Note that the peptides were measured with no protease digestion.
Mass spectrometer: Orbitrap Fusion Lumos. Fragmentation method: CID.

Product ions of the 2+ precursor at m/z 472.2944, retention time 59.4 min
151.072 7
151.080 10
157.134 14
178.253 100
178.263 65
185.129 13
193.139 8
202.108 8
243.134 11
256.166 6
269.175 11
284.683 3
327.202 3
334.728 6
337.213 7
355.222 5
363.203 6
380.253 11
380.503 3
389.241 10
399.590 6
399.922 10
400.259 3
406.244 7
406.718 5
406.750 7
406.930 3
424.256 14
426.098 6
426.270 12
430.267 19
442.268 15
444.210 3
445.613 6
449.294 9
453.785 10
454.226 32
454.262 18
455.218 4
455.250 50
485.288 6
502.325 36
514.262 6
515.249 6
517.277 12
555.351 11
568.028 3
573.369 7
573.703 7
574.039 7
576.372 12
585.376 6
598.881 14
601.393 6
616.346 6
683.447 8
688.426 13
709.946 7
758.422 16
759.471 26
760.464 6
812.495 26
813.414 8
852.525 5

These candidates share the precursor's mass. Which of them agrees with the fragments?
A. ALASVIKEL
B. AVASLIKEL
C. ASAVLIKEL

Candidate A. b and y ions that find a matching peak: 12 for A, 7 for B and 7 for C.

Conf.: 99%
Fragment assignments:
157.13  a2
185.13  b2
243.13  y2-H2O
256.17  b3
389.24  y3
406.75  b8 2+
424.26  b5-H2O
442.27  b5
502.33  y4
555.35  b6
601.39  y5
683.45  b7
688.43  y6
759.47  y7
812.50  b8